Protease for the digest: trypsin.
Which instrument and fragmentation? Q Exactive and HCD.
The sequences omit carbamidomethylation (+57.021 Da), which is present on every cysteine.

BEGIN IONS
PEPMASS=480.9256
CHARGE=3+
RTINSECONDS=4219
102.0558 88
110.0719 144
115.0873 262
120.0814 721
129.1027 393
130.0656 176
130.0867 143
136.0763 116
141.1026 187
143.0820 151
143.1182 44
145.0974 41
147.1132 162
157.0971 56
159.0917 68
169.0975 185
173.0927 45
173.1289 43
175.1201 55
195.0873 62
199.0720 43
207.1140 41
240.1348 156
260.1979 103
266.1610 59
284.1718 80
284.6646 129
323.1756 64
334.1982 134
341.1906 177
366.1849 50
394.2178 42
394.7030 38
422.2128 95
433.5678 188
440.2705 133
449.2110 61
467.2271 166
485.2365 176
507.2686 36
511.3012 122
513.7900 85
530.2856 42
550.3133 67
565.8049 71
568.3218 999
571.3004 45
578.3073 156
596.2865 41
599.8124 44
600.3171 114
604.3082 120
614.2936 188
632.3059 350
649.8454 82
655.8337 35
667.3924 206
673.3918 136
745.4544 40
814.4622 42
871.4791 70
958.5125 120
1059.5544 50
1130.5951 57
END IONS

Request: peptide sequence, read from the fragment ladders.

A precursor at m/z 480.9256 with charge 3+ means a neutral mass of 1439.755 Da.

Reading the y ions from the C-terminus, with water plus a proton (19.018) as the start:
y1 147.1132: +128.0954 = K
y2 284.1718: +137.0586 = H
y3 341.1906: +57.0188 = G
y5 511.3012: +170.1106 = a gap, perhaps A + V, or G + L/I
y6 568.3218: +57.0206 = G
y7 667.3924: +99.0706 = V
y8 814.4622: +147.0698 = F
y9 871.4791: +57.0169 = G
y10 958.5125: +87.0334 = S
y11 1059.5544: +101.0419 = T
y12 1130.5951: +71.0407 = A
Mass difference, last y ion to MH+: 310.17 = an unread stretch

Starting from a proton (1.007), the b series reads from the N-terminus:
b2 143.0820: +142.0747 = tentatively A + A
b3 240.1348: +97.0528 = P

Across the two ladders, b 240.1348 to the complement of y 1130.5951: 71.04 = A

Partial sequence: [142.0747 Da]PAATSGFVG[170.1106 Da]GHK.

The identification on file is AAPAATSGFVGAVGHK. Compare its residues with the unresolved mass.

142.0747: AA, 142.074 by calculation
170.1106: AV, 170.106 by calculation
The peptide's calculated mass is 1439.752 Da.

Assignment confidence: 0.99
Peak identities:
m/z 147.1132: y(1)
m/z 284.1718: y(2)
m/z 341.1906: y(3)
m/z 511.3012: y(5)
m/z 568.3218: y(6)
m/z 284.6646: y(6)(2+)
m/z 667.3924: y(7)
m/z 334.1982: y(7)(2+)
m/z 814.4622: y(8)
m/z 871.4791: y(9)
m/z 958.5125: y(10)
m/z 1059.5544: y(11)
m/z 530.2856: y(11)(2+)
m/z 1130.5951: y(12)
m/z 565.8049: y(12)(2+)
m/z 649.8454: y(14)(2+)
m/z 433.5678: y(14)(3+)
m/z 143.0820: b(2)
m/z 240.1348: b(3)
m/z 129.1027: y(1)-H2O
m/z 130.0867: y(1)-NH3
m/z 266.1610: y(2)-H2O
m/z 115.0873: a(2)
m/z 141.1026: internal AP-CO
m/z 145.0974: internal AT-CO
m/z 157.0971: internal VG
m/z 169.0975: internal AP
m/z 173.0927: internal AT
m/z 195.0873: internal GH
m/z 485.2365: internal PAATSG
m/z 110.0719: imm. H
m/z 120.0814: imm. F